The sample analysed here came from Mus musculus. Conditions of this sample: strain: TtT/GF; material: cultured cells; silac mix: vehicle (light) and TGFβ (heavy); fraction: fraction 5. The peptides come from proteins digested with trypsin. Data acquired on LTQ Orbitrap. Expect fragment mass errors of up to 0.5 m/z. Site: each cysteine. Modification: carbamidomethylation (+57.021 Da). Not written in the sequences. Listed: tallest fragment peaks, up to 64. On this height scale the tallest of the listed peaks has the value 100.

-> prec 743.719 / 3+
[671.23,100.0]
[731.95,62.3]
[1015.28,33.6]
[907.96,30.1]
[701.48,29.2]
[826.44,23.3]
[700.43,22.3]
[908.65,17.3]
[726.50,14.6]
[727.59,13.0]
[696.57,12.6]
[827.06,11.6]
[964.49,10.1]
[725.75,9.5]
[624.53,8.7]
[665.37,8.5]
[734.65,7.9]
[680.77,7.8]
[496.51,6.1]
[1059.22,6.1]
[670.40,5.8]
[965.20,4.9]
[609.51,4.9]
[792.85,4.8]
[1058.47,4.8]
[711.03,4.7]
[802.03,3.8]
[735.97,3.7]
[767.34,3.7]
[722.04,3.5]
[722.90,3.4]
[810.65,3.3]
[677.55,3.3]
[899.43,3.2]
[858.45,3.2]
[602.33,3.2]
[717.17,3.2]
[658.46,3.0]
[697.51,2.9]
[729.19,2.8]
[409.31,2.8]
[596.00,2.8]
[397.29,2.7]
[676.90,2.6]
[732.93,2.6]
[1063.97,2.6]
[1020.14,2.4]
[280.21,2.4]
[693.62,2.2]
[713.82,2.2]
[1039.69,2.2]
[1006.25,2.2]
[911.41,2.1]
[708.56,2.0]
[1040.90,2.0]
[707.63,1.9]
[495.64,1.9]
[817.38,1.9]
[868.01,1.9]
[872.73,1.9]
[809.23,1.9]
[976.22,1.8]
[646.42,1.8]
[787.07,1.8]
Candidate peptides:
#1 ISTLYYQLGDHELSLSEVR[+6.0201], probability 99%
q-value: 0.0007
From protein: DnaJ homolog subfamily C member 3 (Dnajc3, Q91YW3)
Neutral mass: 2228.135 Da
Peak labels:
y2: 280.21
y3: 409.31
y4: 496.51
y10^2: 596.00
y5: 609.51
y11^2: 624.53
y6: 696.57
y6 13C: 697.51
y18-18^3: 700.43
b12^2: 711.03
y14^2: 826.44
y15^2: 907.96
y16^2 or b8-18: 964.49
y17^2: 1015.28
b9: 1039.69